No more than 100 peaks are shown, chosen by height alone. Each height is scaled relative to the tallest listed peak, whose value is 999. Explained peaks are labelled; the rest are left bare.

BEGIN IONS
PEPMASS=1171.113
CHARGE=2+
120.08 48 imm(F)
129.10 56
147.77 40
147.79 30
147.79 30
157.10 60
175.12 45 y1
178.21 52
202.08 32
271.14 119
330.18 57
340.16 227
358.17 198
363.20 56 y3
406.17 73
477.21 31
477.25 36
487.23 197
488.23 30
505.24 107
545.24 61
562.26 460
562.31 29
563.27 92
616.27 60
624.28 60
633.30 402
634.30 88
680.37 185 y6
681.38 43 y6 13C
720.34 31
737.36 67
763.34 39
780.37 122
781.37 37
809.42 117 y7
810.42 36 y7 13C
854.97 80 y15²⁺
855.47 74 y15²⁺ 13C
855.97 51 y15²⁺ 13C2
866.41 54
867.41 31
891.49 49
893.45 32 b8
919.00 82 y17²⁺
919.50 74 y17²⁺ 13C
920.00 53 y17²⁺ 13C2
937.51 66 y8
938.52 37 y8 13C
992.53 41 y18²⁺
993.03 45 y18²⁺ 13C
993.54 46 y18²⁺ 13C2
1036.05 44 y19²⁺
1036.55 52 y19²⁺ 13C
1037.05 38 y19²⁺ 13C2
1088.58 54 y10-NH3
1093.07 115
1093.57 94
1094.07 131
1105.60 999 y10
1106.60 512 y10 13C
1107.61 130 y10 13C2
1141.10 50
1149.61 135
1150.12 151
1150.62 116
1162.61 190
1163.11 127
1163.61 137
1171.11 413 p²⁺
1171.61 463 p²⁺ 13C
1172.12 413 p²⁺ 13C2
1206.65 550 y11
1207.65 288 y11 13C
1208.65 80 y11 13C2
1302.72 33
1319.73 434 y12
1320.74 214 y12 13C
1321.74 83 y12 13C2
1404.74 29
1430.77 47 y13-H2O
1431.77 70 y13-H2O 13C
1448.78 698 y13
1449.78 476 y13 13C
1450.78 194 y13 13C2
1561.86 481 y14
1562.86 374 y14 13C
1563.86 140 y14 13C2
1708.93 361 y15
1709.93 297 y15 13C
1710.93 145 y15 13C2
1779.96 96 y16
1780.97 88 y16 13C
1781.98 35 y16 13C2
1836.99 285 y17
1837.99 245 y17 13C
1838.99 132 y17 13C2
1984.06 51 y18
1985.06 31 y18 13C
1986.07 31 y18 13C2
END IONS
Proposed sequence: [Acetyl]-IN[Deamidated]SFGAFIELTPAKEGFLSTR
Estimated probability: 99%
Also possible: none in contention
PTMs: acetylation on the N-terminus and deamidation on N2 | Formula: C108H165N25O33 | Calculated monoisotopic mass: 2340.2002 Da | Share of listed intensity explained: 70% | Bond coverage: 15 of 20 | Observed mass: 2340.211 Da

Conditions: Biological source: Borreliella burgdorferi. Sample details: run type: fraction series; strain: B31-5A4; extract: total proteome, high pH reversed-phase fractionation; fraction: fraction 12.